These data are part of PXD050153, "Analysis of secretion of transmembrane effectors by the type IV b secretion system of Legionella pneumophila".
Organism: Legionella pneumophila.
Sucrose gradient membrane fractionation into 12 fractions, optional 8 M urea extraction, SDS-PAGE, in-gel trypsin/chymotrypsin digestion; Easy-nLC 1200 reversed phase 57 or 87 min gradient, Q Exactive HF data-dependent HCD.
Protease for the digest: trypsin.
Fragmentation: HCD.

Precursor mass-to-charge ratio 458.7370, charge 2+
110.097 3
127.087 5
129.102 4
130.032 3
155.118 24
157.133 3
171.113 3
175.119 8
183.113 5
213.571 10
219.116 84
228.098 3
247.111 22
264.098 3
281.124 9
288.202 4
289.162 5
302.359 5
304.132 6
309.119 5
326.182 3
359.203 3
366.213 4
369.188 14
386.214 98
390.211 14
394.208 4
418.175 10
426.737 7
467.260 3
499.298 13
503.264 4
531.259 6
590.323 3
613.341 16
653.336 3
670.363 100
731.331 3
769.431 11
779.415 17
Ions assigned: [(175.119, "y1+"), (183.113, "b2-CH4SO+"), (219.116, "a2+"), (247.111, "b2+"), (289.162, "y3+"), (304.132, "b3+"), (369.188, "y4-NH3+"), (386.214, "y4+"), (418.175, "b4+"), (426.737, "precursor-CH4SO++"), (467.260, "b5-CH4SO+"), (499.298, "y5+"), (503.264, "a5+"), (531.259, "b5+"), (613.341, "y6+"), (653.336, "y7-NH3+"), (670.363, "y7+"), (769.431, "y8+")]
Top hit: M[+15.9949]VGNIPGGR (near certain)
Modified residues: oxidation on M1
Molecular formula: C37H65N13O12S
Theoretical neutral mass: 915.4596 Da
Cleavages seen: 7 of 8
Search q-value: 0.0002
Species: Legionella pneumophila
Neutral mass: 915.459 Da
Cleavage: one end was not made by the enzyme
Order not fixed by the main ion series: none